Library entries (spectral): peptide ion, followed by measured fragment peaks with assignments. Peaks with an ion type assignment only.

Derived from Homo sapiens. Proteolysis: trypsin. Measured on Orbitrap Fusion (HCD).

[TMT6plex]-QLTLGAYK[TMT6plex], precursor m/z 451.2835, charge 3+
136.075 75 imm Y
171.113 6 internal LG
230.170 49 tag ion
270.173 7 y2++
330.233 8 a1
358.228 57 b1
376.275 100 y1
443.316 7 a2
471.311 41 b2
539.337 58 y2
544.365 7 a3
554.350 32 b3-H2O
572.360 62 b3
610.378 15 y3
657.448 3 a4
667.396 34 y4
685.451 10 b4
742.466 29 b5
780.482 4 y5
785.502 2 a6
813.502 4 b6
Probability correct: 99%

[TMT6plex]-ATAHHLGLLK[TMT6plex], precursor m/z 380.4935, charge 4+
223.156 2 internal HL-CO
230.169 14 tag ion
249.810 2 b5+++
251.149 6 internal HL
301.206 2 b1
305.678 3 b4++
308.173 3 internal HLG
359.247 2 y1-NH3
365.200 2 b5-H2O++
374.208 55 b5++
376.275 100 y1
402.258 6 b2
430.750 12 b6++
445.298 3 a3
450.256 1 b7-H2O++
459.261 44 b7++
473.291 22 b3
489.359 26 y2
515.806 2 b8++
582.357 15 a4
610.350 76 b4
747.408 2 b5
Probability correct: 99%

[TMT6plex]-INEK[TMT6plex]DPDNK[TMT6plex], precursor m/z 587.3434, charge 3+
230.170 100 tag ion
315.259 12 a1
343.253 10 b1
376.275 40 y1
457.296 6 b2
472.308 3 b4++
490.319 31 y2
521.303 9 b5-NH3++
529.814 71 b5++
558.352 8 a3
578.344 3 b6++
579.330 4 y6-NH3++
581.672 4 precursor-NH3+++
605.338 4 y3
635.850 11 b7++
702.396 62 y4
709.390 7 y8++
716.370 6 internal NEK[TMT6plex]D
1058.610 5 b5
Probability correct: 99%